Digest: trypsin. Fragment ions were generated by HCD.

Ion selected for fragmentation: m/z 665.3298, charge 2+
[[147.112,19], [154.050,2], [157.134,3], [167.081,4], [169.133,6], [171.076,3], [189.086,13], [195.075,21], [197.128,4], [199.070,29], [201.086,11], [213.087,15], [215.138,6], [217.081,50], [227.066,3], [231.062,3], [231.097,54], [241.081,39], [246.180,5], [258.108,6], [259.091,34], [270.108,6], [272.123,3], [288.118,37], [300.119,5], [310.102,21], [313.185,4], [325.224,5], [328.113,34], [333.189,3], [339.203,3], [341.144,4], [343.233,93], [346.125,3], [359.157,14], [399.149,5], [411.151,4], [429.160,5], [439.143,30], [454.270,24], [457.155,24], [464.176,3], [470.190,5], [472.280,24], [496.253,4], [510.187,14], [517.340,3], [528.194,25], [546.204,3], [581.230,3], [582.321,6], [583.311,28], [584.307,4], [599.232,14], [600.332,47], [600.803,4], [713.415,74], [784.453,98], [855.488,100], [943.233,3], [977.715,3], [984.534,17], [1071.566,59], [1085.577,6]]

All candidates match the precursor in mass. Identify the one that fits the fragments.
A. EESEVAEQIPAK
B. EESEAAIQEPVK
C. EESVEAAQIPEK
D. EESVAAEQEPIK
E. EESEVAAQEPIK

EESEAAIQEPVK, candidate B. The number of matched b and y ions is 7 for A, 14 for B, 6 for C, 6 for D and 7 for E.

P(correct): 99%
Annotated peaks: {"147.112": "y1", "169.133": "int PV-CO", "189.086": "int ES-CO", "197.128": "int PV", "199.070": "int ES-H2O", "201.086": "int EA", "217.081": "int ES", "231.097": "a2", "241.081": "b2-H2O", "246.180": "y2", "258.108": "int QE", "259.091": "b2", "270.108": "int SEA-H2O", "272.123": "int EAA", "288.118": "int SEA", "313.185": "int AIQ", "325.224": "y3-H2O", "328.113": "b3-H2O", "343.233": "y3", "346.125": "b3", "359.157": "int SEAA", "454.270": "y4-H2O", "457.155": "b4-H2O", "472.280": "y4", "528.194": "b5-H2O", "546.204": "b5", "582.321": "y5-H2O", "583.311": "y5-NH3", "599.232": "b6-H2O", "600.332": "y5", "600.803": "y11(2+)", "713.415": "y6", "784.453": "y7", "855.488": "y8", "984.534": "y9", "1071.566": "y10"}